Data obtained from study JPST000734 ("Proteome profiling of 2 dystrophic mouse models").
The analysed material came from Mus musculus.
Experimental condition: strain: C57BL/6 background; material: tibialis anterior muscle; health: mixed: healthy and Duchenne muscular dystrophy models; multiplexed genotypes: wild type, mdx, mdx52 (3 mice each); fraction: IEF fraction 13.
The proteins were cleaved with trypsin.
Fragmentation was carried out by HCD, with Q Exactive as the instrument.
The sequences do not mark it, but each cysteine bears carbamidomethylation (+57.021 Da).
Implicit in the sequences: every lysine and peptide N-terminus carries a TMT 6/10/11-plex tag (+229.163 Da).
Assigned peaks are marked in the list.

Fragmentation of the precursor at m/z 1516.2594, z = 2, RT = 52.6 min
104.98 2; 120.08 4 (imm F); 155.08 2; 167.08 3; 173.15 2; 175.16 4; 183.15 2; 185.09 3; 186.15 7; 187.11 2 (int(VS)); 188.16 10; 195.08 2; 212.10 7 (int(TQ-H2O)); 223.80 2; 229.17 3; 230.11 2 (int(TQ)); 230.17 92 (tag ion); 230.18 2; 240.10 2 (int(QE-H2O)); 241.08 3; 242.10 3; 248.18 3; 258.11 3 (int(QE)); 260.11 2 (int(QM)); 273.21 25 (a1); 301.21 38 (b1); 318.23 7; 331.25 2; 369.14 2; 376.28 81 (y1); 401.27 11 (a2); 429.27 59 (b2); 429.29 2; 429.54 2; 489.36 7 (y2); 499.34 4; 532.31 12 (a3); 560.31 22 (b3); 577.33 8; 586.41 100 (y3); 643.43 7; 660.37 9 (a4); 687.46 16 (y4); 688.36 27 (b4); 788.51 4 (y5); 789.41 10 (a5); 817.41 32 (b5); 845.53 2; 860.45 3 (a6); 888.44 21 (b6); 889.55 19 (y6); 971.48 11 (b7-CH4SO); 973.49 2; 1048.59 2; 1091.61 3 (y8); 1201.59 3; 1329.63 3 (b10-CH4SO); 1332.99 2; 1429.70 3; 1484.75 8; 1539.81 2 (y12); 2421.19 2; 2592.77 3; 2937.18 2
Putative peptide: AQMQEAM[Oxidation]TQEVSDVFSDTTTPIK [very high, 99%]
Formula: C123[13C]8H213N29[15N]2O46S2
Error: +3.7 ppm
Share of listed intensity explained: 84%
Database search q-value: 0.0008
From protein: Vinculin (Vcl, Q64727)
Taxon: Mus musculus
Observed mass: 3030.504 Da